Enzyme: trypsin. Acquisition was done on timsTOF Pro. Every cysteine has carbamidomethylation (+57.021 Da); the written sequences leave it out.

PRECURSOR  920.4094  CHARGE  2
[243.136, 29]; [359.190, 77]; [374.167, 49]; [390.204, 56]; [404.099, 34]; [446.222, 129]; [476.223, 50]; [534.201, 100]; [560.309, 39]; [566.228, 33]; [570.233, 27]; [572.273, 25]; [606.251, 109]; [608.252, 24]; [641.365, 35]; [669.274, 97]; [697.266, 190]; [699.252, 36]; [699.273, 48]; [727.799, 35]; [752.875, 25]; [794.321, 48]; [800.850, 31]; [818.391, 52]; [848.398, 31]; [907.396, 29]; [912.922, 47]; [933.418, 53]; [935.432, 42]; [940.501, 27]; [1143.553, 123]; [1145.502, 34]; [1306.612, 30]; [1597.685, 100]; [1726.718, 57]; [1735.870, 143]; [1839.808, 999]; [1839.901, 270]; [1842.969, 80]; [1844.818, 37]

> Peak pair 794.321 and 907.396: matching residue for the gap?
Subtraction gives 113.075, which matches the residue mass of leucine or isoleucine (L/I) (113.084).

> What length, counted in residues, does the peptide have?
The peptide has 16 residues.

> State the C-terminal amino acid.
The residue is lysine (K).

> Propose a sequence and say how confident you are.
LEMCYPLN[+0.9840]GSDLSPDK - 0.99

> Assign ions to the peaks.
b2 = 243.136; y3 = 359.190; b3 = 374.167; y4 = 446.222; b4 = 534.201; y11²⁺ = 572.273; a5 = 669.274; b5 = 697.266; b6 = 794.321; y8 = 818.391; b7 = 907.396; y9 = 933.418; y11 = 1143.553; y12 = 1306.612; y14 = 1597.685; y15 = 1726.718; precursor = 1839.808